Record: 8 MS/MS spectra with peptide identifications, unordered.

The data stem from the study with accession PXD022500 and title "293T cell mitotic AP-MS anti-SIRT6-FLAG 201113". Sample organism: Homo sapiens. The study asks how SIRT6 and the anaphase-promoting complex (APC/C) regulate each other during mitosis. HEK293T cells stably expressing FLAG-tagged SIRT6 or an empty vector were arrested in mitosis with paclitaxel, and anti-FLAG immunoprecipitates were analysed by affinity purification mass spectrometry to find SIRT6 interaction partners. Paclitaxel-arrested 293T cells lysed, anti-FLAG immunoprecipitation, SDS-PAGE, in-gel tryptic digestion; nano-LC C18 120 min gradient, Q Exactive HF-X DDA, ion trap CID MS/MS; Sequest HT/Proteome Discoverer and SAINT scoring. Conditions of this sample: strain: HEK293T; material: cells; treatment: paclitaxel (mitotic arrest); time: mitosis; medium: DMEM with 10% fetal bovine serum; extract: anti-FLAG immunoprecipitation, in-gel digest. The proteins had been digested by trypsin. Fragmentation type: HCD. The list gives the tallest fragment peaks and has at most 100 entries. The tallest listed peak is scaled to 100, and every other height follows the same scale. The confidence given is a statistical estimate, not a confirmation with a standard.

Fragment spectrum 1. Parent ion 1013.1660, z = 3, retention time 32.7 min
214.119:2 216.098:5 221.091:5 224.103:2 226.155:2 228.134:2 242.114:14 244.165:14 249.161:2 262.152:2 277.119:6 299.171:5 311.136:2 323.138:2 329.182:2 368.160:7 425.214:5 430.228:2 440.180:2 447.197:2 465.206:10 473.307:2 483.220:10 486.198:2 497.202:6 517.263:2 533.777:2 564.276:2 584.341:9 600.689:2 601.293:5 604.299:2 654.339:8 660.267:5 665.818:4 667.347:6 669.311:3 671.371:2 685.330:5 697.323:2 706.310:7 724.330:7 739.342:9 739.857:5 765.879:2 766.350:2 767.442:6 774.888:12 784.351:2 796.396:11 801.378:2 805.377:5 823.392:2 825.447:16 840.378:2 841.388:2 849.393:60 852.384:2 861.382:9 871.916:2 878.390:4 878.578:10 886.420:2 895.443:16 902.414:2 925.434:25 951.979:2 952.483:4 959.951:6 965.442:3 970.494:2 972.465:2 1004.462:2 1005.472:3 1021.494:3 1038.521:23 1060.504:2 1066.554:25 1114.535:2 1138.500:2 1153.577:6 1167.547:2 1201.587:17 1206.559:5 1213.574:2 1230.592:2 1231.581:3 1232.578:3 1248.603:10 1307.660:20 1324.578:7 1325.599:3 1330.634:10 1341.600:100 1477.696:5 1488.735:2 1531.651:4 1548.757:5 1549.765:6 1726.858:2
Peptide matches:
1. TNLTSQSSTTNLPGSPGSPGSPGSPGSPGSVPK (0.90)
Matched intensity: 32% | Cleavages seen: 15 of 32 | Order not fixed by the main ion series: T1-N2, Q6-T10, P13-S15, P16-S18, P19-G20, P22-S24, P25-G26, P28-V31, P32-K33
Assigned peaks: 216.10 [b2], 224.10 [int(PGS-H2O)], 226.16 [y2-H2O], 242.11 [int(PGS)], 244.17 [y2], 329.18 [b3], 430.23 [b4], 483.22 [int(PGSPGS)], 517.26 [b5], 533.78 [y12++], 584.34 [y6], 654.34 [y15++], 671.37 [y7], 765.88 [y18-H2O++], 774.89 [y18++], 801.38 [b8-H2O], 825.45 [y9], 886.42 [y21-H2O++], 895.44 [y21++], 902.41 [b9-H2O], 951.98 [y22++], 952.48 [y11-NH3], 1004.46 [b10-NH3], 1005.47 [b10-NH3 M+1], 1021.49 [b10], 1066.55 [y12], 1153.58 [y13], 1230.59 [b12-H2O], 1231.58 [b12-NH3], 1232.58 [b12-NH3 M+1], 1248.60 [b12], 1307.66 [y15], 1548.76 [y18], 1549.77 [y18 M+1]

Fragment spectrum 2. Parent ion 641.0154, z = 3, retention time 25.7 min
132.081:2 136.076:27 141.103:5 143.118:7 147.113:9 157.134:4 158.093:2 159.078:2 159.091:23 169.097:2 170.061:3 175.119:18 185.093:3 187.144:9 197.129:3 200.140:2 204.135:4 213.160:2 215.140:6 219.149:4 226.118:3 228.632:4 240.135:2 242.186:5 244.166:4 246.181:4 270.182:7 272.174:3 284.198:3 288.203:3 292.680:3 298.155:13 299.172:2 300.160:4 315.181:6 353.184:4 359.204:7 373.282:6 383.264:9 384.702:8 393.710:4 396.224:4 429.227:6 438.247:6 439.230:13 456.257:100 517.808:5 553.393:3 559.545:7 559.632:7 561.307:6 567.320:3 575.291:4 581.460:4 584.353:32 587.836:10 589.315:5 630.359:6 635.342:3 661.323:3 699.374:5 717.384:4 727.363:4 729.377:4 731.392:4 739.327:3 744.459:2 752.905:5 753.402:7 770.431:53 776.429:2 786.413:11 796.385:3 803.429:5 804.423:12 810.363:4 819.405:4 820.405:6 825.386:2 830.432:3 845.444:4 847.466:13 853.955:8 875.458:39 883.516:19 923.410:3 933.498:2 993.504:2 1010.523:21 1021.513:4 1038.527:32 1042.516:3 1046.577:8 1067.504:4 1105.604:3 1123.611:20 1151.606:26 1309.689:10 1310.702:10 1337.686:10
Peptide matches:
1. RTLTTGSSAYLWKPPSR (0.99)
Matched intensity: 69% | Cleavages seen: 10 of 16 | Order not fixed by the main ion series: R1-G6, P15-S16
Assigned peaks: 136.08 [immonium Y], 158.09 [y1-NH3], 159.08 [int(TG)], 159.09 [immonium W], 175.12 [y1], 185.09 [int(PS)], 187.14 [int(TL-CO)], 197.13 [int(TL-H2O)], 215.14 [int(TL)], 228.63 [y4++], 292.68 [y5++], 315.18 [int(WK)], 359.20 [y3], 393.71 [b8-H2O++], 429.23 [b9-H2O++], 438.25 [y4-H2O], 439.23 [y4-NH3], 456.26 [y4], 567.32 [y5-NH3], 584.35 [y5], 630.36 [b6], 635.34 [precursor-NH3+++], 699.37 [b7-H2O], 717.38 [b7], 753.40 [y6-NH3], 770.43 [y6], 776.43 [a8], 786.41 [b8-H2O], 804.42 [b8], 847.47 [a9], 875.46 [b9], 883.52 [y7], 1010.52 [a10], 1038.53 [b10], 1046.58 [y8], 1123.61 [a11], 1151.61 [b11], 1309.69 [a12], 1310.70 [a12 M+1], 1337.69 [b12]

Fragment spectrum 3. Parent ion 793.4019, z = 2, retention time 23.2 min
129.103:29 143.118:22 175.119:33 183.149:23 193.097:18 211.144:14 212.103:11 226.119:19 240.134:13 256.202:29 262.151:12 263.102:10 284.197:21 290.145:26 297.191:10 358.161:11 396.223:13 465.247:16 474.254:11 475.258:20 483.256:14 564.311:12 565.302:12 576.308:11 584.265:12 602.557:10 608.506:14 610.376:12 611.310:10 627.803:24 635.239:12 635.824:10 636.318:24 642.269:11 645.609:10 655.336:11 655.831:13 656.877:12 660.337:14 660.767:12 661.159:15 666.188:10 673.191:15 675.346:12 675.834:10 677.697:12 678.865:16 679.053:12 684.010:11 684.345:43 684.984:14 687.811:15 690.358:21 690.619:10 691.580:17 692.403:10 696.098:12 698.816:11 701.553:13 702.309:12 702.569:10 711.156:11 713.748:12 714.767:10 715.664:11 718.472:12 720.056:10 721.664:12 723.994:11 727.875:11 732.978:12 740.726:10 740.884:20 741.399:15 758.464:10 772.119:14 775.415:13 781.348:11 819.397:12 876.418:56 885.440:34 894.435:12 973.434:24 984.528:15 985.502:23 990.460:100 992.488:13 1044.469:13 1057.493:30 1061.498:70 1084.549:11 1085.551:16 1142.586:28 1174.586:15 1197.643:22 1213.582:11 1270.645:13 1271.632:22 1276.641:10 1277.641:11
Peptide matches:
1. LSGGPLANGENSNLSR (0.99)
Matched intensity: 30% | Cleavages seen: 10 of 15 | Order not fixed by the main ion series: L1-G4, S12-L14
Assigned peaks: 175.12 [y1], 212.10 [int(GGP)], 240.13 [b3-H2O], 262.15 [y2], 396.22 [int(PLAN)], 576.31 [y5], 627.80 [y12-NH3++], 636.32 [y12++], 655.83 [y13-H2O++], 690.36 [y6], 819.40 [y7], 876.42 [y8], 973.43 [y9-NH3], 990.46 [y9], 992.49 [b11-H2O], 1044.47 [y10-NH3], 1061.50 [y10], 1174.59 [y11], 1271.63 [y12]

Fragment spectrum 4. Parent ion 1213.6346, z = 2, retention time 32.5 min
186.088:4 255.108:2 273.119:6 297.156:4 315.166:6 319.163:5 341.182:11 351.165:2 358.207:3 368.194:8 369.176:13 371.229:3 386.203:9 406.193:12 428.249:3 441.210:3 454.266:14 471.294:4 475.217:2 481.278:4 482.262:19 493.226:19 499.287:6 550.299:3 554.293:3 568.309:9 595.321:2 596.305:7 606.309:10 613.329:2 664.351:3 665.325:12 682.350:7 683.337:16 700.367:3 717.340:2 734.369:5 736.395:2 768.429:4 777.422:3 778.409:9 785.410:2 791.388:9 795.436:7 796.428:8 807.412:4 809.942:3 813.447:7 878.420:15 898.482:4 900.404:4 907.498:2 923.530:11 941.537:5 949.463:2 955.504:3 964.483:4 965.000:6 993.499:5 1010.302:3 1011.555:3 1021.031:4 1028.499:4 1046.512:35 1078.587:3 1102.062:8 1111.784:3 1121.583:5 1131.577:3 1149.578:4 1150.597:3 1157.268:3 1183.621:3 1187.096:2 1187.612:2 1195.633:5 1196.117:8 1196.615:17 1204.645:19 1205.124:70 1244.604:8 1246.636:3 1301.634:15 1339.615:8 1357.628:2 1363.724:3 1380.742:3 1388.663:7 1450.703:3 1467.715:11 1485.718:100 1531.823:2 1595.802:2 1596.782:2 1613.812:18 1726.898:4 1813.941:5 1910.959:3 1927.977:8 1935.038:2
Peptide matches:
1. QGSLINSLKPSGPTPASGQLSSGDK (0.99)
Matched intensity: 73% | Cleavages seen: 20 of 24 | Order not fixed by the main ion series: Q1-G2, P13-T14, G23-K25
Assigned peaks: 186.09 [b2], 255.11 [b3-H2O], 273.12 [b3], 297.16 [int(INS-H2O)], 315.17 [int(INS)], 319.16 [y3], 358.21 [a4], 368.19 [b4-H2O], 369.18 [b4-NH3], 371.23 [int(GSLI)], 386.20 [b4], 406.19 [y4], 428.25 [int(SLIN)], 441.21 [int(PASGQ)], 471.29 [a5], 475.22 [y5-H2O], 481.28 [b5-H2O], 482.26 [b5-NH3], 493.23 [y5], 499.29 [b5], 554.29 [int(PASGQL)], 595.32 [b6-H2O], 596.31 [b6-NH3], 606.31 [y6], 613.33 [b6], 682.35 [b7-H2O], 683.34 [b7-NH3], 700.37 [b7], 717.34 [y7-NH3], 734.37 [y7], 791.39 [y8], 795.44 [b8-H2O], 796.43 [b8-NH3], 807.41 [y17++], 813.45 [b8], 878.42 [y9], 923.53 [b9-H2O], 941.54 [b9], 949.46 [y10], 964.48 [y20++], 1021.03 [y21++], 1028.50 [y11-H2O], 1046.51 [y11], 1131.58 [b24-H2O++], 1205.12 [precursor-NH3++], 1244.60 [y13], 1301.63 [y14], 1363.72 [b14-NH3], 1380.74 [b14], 1388.66 [y15], 1467.72 [y16-H2O], 1485.72 [y16], 1531.82 [b16-NH3], 1595.80 [y17-H2O], 1596.78 [y17-NH3], 1613.81 [y17], 1726.90 [y18], 1813.94 [y19], 1910.96 [y20-NH3], 1927.98 [y20]

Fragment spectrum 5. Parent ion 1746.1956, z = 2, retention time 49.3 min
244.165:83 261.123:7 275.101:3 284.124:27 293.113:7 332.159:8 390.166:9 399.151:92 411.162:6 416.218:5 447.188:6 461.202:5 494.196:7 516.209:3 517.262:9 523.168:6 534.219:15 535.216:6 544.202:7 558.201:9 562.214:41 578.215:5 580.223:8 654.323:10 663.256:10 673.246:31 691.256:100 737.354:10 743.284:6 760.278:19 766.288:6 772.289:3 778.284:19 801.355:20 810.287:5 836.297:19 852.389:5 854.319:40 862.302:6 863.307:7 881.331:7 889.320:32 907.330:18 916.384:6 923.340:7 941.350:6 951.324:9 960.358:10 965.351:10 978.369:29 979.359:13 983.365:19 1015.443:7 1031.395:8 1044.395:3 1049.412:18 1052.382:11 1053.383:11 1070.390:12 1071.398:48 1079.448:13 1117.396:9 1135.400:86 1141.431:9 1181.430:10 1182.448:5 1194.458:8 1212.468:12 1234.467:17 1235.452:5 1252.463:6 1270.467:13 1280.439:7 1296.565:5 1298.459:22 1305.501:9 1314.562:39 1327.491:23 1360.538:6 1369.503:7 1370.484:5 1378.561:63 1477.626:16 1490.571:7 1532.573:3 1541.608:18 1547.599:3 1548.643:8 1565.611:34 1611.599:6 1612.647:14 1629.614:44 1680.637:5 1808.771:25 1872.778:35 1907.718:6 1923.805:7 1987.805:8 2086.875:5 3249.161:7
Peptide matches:
1. (ac)-SYPADDYESEAAYDPYAYPSDYDM(ox)HTGDPK (0.99)
Matched intensity: 56% | Cleavages seen: 21 of 29 | Order not fixed by the main ion series: S1-Y2, E10-A11, A12-Y13, P15-Y16, P19-S20, G27-D28, P29-K30
Assigned peaks: 244.17 [y2], 275.10 [b2-H2O], 284.12 [int(PAD)], 293.11 [b2], 332.16 [int(YPA)], 390.17 [b3], 399.15 [int(PADD)], 411.16 [int(HTGD)], 416.22 [y4], 447.19 [int(YPAD)], 461.20 [b4], 517.26 [y5], 523.17 [int(DDYE)], 562.21 [int(PADDY)], 654.32 [y6], 673.25 [b6-H2O], 691.26 [b6], 737.35 [y7-CH4SO], 801.36 [y7], 836.30 [b7-H2O], 852.39 [y8-CH4SO], 854.32 [b7], 916.38 [y8], 965.35 [b8-H2O], 983.37 [b8], 1015.44 [y9-CH4SO], 1052.38 [b9-H2O], 1053.38 [b9-H2O M+1], 1070.39 [b9], 1079.45 [y9], 1181.43 [b10-H2O], 1194.46 [y10], 1252.46 [b11-H2O], 1270.47 [b11], 1314.56 [y12-CH4SO], 1360.54 [y12-H2O], 1378.56 [y12], 1477.63 [y13-CH4SO], 1541.61 [y13], 1612.65 [y14], 1808.77 [y16-CH4SO], 1872.78 [y16], 1923.81 [y17-CH4SO], 1987.81 [y17], 2086.88 [y18-CH4SO]

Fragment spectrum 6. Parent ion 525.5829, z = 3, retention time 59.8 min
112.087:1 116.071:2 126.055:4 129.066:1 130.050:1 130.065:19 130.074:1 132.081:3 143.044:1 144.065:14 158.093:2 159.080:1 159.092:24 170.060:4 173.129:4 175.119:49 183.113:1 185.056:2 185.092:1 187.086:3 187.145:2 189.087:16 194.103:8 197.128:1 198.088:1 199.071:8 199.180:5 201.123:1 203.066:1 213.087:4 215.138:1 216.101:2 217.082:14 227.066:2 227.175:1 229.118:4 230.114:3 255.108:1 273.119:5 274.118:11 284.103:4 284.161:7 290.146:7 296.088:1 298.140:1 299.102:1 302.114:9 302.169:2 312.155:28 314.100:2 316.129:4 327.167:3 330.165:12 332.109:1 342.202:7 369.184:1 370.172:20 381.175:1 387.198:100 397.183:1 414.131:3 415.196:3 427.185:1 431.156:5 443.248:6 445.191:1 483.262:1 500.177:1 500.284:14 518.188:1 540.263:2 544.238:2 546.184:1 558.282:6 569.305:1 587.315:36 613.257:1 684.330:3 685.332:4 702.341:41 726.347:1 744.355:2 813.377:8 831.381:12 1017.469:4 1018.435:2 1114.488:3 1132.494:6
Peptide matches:
1. DTILDWEDSLPDR (0.99)
Matched intensity: 84% | Cleavages seen: 11 of 12 | Order not fixed by the main ion series: D1-T2
Assigned peaks: 112.09 [immonium R-NH3], 158.09 [y1-NH3], 159.09 [immonium W], 173.13 [int(SL-CO)], 175.12 [y1], 183.11 [int(SL-H2O)], 185.06 [int(DS-H2O)], 185.09 [int(PD-CO)], 187.15 [int(TI-CO)], 189.09 [a2], 194.10 [y3++], 197.13 [int(TI-H2O)], 199.07 [b2-H2O], 199.18 [int(IL-CO)], 201.12 [int(SL)], 203.07 [int(DS)], 213.09 [int(PD)], 215.14 [int(TI)], 217.08 [b2], 227.18 [int(IL)], 229.12 [int(LD)], 273.12 [y2-NH3], 274.12 [int(DW-CO)], 290.15 [y2], 302.11 [int(DW)], 302.17 [a3], 312.16 [b3-H2O], 314.10 [int(EDS-H2O)], 316.13 [int(WE)], 330.17 [b3], 332.11 [int(EDS)], 342.20 [int(ILD)], 369.18 [y3-H2O], 370.17 [y3-NH3], 387.20 [y3], 415.20 [int(LDW)], 431.16 [int(DWE)], 443.25 [b4], 445.19 [int(EDSL)], 483.26 [y4-NH3], 500.28 [y4], 518.19 [int(WEDS)], 540.26 [b5-H2O], 544.24 [int(LDWE)], 546.18 [int(DWED)], 558.28 [b5], 569.31 [y5-H2O], 587.32 [y5], 684.33 [y6-H2O], 702.34 [y6], 726.35 [b6-H2O], 744.36 [b6], 813.38 [y7-H2O], 831.38 [y7], 1017.47 [y8], 1114.49 [y9-H2O], 1132.49 [y9]

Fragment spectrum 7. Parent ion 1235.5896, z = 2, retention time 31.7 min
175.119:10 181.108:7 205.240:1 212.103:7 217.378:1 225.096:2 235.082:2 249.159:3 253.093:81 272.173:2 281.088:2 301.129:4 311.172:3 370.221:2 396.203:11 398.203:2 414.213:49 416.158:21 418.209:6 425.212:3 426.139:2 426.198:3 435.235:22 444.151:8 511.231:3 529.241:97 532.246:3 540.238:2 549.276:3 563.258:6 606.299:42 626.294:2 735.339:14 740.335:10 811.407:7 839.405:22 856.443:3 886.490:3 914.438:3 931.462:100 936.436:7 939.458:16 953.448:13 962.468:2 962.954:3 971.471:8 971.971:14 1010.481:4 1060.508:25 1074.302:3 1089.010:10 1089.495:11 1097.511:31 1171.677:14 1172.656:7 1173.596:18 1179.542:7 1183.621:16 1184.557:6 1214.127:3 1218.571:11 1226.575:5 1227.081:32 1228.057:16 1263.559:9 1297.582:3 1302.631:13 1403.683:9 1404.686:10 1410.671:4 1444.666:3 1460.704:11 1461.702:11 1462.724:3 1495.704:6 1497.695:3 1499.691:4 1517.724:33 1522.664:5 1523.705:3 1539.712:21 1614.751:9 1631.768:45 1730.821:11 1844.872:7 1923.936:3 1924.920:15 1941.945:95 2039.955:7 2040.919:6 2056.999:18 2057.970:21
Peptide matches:
1. LYHDPNVNGGTELEPVEGNPYR (0.99)
Matched intensity: 80% | Cleavages seen: 18 of 21 | Order not fixed by the main ion series: L1-Y2, P15-V16, P20-Y21
Assigned peaks: 175.12 [y1], 212.10 [int(PN)], 225.10 [int(HD-CO)], 249.16 [a2], 253.09 [int(HD)], 301.13 [int(YH)], 311.17 [int(PNV)], 396.20 [b3-H2O], 414.21 [b3], 416.16 [int(YHD)], 418.21 [y3-NH3], 425.21 [int(PNVN)], 426.20 [int(DPNV)], 435.24 [y3], 511.23 [b4-H2O], 529.24 [b4], 532.25 [y4-NH3], 549.28 [y4], 606.30 [y5], 626.29 [b5], 735.34 [y6], 740.34 [b6], 811.41 [a7], 839.41 [b7], 914.44 [y8-NH3], 931.46 [y8], 953.45 [b8], 962.47 [y18-H2O++], 962.95 [y18-NH3++], 971.47 [y18++], 971.97 [y18++ M+1], 1010.48 [b9], 1060.51 [y9], 1089.01 [y20-NH3++], 1097.51 [y20++], 1173.60 [y10], 1226.58 [precursor-H2O++], 1227.08 [precursor-NH3++], 1297.58 [b12], 1302.63 [y11], 1403.68 [y12], 1404.69 [y12 M+1], 1410.67 [b13], 1460.70 [y13], 1461.70 [y13 M+1], 1517.72 [y14], 1539.71 [b14], 1614.75 [y15-NH3], 1631.77 [y15], 1730.82 [y16], 1844.87 [y17], 1923.94 [y18-H2O], 1924.92 [y18-NH3], 1941.95 [y18]

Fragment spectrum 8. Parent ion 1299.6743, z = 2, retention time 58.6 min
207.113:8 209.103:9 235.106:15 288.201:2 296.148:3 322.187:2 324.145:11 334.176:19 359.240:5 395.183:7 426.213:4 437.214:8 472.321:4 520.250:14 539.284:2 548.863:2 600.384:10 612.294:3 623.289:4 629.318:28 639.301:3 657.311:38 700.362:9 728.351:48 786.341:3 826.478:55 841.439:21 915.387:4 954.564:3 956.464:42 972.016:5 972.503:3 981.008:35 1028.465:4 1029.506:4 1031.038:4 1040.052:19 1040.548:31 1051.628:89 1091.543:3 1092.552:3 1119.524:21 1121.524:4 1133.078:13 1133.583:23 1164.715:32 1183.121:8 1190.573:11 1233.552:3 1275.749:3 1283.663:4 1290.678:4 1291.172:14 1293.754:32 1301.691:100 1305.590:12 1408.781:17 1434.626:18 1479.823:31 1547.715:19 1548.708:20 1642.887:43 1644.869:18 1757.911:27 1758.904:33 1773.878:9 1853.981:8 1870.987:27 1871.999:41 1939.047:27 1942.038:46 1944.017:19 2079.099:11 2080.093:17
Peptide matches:
1. SFVWHALDYADELPKPEQLAIR (0.99)
Matched intensity: 79% | Cleavages seen: 18 of 21 | Order not fixed by the main ion series: S1-F2, P16-E17, I21-R22
Assigned peaks: 207.11 [a2], 209.10 [int(HA)], 235.11 [b2], 288.20 [y2], 296.15 [int(WH-CO)], 322.19 [int(HAL)], 324.15 [int(WH)], 334.18 [b3], 359.24 [y3], 395.18 [int(WHA)], 437.21 [int(HALD)], 472.32 [y4], 520.25 [b4], 539.28 [int(PEQLA)], 600.38 [y5], 629.32 [a5], 639.30 [b5-H2O], 657.31 [b5], 728.35 [b6], 826.48 [y7], 841.44 [b7], 954.56 [y8], 956.46 [b8], 1031.04 [y18-H2O++], 1040.05 [y18++], 1040.55 [y18++ M+1], 1051.63 [y9], 1119.52 [b9], 1133.08 [y19++], 1133.58 [y19++ M+1], 1164.72 [y10], 1190.57 [b10], 1275.75 [y11-H2O], 1290.68 [precursor-H2O++], 1291.17 [precursor-NH3++], 1293.75 [y11], 1305.59 [b11], 1408.78 [y12], 1434.63 [b12], 1479.82 [y13], 1547.72 [b13], 1548.71 [b13 M+1], 1642.89 [y14], 1757.91 [y15], 1758.90 [y15 M+1], 1853.98 [y16-NH3], 1870.99 [y16], 1872.00 [y16 M+1], 1942.04 [y17], 2079.10 [y18], 2080.09 [y18 M+1]